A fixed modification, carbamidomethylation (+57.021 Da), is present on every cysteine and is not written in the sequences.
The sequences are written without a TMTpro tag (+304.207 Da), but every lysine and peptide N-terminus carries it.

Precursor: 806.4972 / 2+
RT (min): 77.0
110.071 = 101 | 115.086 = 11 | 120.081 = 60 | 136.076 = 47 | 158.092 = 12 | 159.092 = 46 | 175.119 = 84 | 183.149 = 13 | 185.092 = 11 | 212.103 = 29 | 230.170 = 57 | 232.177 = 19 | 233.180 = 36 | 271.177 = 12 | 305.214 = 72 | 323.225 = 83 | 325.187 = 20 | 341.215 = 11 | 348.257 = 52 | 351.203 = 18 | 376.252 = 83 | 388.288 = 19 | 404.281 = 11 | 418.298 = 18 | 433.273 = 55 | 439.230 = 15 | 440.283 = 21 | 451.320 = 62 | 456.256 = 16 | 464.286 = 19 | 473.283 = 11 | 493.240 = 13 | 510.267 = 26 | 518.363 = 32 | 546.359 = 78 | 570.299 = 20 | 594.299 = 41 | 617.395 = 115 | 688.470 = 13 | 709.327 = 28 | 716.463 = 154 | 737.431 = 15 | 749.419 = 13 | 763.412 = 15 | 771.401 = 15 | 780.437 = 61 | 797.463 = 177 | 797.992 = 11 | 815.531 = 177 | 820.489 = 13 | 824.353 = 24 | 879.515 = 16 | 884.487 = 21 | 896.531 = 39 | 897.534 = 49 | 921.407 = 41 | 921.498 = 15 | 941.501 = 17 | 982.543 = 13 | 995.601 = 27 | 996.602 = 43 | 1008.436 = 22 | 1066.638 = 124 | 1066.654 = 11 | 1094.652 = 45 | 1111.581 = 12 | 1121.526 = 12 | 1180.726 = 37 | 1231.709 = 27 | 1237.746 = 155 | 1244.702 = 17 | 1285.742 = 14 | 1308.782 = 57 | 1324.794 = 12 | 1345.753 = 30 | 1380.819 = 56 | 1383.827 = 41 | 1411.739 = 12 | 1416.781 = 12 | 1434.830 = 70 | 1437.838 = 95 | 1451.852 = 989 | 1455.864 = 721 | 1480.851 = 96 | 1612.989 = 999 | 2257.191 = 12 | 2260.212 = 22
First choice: AGLAVVPLNNALR - secure
Formula: C66[13C]7H127N19[15N]2O19; Matched intensity: 24%; Cleavages seen: 9 of 12; Neutral mass: 1610.980 Da; Residues whose order the peaks leave open: P7-N9, N10-A11
Matched peaks:
158.09 y1-NH3
175.12 y1
271.18 y2-NH3
305.21 cleaved tag
325.19 int(PLN)
348.26 a1
376.25 b1
433.27 b2
439.23 int(PLNN)
456.26 y4-NH3
473.28 y4
510.27 int(PLNNA)
518.36 a3
546.36 b3
570.30 y5-NH3
617.40 b4
688.47 a5
716.46 b5
780.44 y7-NH3
797.46 y7
815.53 b6
896.53 y8
995.60 y9
1066.64 y10
1324.79 b11

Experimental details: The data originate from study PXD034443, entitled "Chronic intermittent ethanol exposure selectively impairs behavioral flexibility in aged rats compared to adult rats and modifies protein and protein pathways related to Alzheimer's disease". Sample: Rattus norvegicus. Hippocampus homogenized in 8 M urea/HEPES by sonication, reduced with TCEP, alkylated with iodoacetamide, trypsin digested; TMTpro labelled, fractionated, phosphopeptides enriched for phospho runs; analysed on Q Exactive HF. Sample details: material: hippocampus; time: aged (70 weeks old at start); tmt mix: ethanol gavage and water gavage rats; fraction: 16. Enzymatic digestion was performed using trypsin. Measured on Q Exactive HF.